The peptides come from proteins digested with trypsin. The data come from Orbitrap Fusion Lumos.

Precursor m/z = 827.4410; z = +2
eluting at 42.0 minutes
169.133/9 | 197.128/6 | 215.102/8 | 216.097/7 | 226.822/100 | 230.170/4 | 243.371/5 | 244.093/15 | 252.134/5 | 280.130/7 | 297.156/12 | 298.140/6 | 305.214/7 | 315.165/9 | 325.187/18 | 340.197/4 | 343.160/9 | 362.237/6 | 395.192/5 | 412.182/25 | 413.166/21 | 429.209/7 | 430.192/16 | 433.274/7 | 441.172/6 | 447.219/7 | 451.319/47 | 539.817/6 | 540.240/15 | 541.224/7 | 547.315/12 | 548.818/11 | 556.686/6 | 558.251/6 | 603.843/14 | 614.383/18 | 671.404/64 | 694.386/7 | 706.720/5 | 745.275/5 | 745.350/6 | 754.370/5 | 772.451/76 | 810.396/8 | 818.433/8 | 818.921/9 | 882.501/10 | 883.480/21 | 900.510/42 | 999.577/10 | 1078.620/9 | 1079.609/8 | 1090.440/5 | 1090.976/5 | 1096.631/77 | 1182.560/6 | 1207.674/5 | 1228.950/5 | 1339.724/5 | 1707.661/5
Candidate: QSVDQPVQTGYK(tmtpro)
How sure: 0.99
Could also be: none in contention
Formula: C66[13C]7H117N17[15N]2O24
Explained intensity: 72%
Bond coverage: 10 of 11
Peaks accounted for: y7+ = 1096.63; y4+ = 772.45; y3+ = 671.40; y1+ = 451.32; y5+ = 900.51; b4-H2O+ = 412.18; y5-NH3+ = 883.48; b4-NH3+ = 413.17; y2+ = 614.38; internal QPV = 325.19; b4+ = 430.19; b5-H2O+ = 540.24; internal DQ = 244.09; y8-H2O++ = 603.84; b3-H2O+ = 297.16; y7++ = 548.82; y6+ = 999.58; y5-H2O+ = 882.50; internal VDQ = 343.16; internal PV-CO = 169.13; p-NH3++ = 818.92; b3+ = 315.17; y7-H2O+ = 1078.62; p-H2O++ = 818.43; y7-NH3+ = 1079.61; internal VD = 215.10; b5-NH3+ = 541.22; b2+ = 216.10; intact tag = 305.21; b3-NH3+ = 298.14; y7-H2O++ = 539.82; b5+ = 558.25; internal PV = 197.13; y9+ = 1339.72; b7+ = 754.37